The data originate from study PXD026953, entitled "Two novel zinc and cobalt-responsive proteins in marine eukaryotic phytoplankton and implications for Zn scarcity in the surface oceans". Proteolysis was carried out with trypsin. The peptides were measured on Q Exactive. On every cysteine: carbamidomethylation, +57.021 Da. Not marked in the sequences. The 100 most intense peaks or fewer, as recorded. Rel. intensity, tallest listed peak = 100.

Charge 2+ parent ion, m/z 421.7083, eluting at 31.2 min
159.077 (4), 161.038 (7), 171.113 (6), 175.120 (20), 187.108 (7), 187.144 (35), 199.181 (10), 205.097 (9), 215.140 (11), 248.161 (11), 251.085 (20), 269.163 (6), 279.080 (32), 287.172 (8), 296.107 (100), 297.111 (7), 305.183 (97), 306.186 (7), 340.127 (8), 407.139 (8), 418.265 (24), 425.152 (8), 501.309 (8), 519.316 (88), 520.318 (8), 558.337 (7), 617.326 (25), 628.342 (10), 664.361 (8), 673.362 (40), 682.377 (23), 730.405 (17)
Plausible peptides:
1) CTYLASK	moderate, 80%
2) CYTLASK	very low, 10%
Fragment matches for the leading candidate:
- 287.172: y3-H2O
- 305.183: y3
- 306.186: y3 isotope
- 407.139: b3-H2O
- 418.265: y4
- 425.152: b3
- 664.361: y6-H2O
- 682.377: y6